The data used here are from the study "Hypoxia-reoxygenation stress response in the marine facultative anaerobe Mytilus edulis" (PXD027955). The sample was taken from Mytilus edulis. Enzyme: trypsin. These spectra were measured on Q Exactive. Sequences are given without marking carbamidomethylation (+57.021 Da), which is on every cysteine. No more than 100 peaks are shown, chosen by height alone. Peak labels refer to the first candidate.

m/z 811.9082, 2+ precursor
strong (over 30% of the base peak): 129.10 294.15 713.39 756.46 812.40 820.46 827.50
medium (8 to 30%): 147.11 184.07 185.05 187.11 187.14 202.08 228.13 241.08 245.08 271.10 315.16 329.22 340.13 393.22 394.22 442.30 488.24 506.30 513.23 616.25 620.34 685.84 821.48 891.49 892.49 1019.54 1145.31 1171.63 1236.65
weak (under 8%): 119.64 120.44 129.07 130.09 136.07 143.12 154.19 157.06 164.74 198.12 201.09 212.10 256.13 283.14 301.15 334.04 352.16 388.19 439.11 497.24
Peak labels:
129.10 y1-H2O
130.09 y1-NH3
147.11 y1
187.11 b2
283.14 b3-H2O
294.15 y2
301.15 b3
315.16 int SLN
329.22 y3-CH4SO
388.19 b4
393.22 y3
394.22 y3 isotope
442.30 y4-CH4SO
506.30 y4
620.34 y5
756.46 y7-CH4SO
820.46 y7
827.50 y8-CH4SO
891.49 y8
892.49 y8 isotope
1019.54 y9
1171.63 y11-CH4SO
Possible identities:
- VSNSSEQASLNLVM[+15.9949]K (99%)
Modified residues: oxidation on M14
Molecular formula: C66H115N19O26S
Calculated mass: 1621.7981 Da
Explained intensity: 46%
Bonds covered: 11 of 14
From protein: Phosphoinositide phospholipase C (MEDL_67255, A0A8S3VD46)
Protein positions: 694-708
Protein's organism: Mytilus edulis
Observed mass: 1621.802 Da
Residues the ladder does not order: V1-S2, S5-E6, S9-L10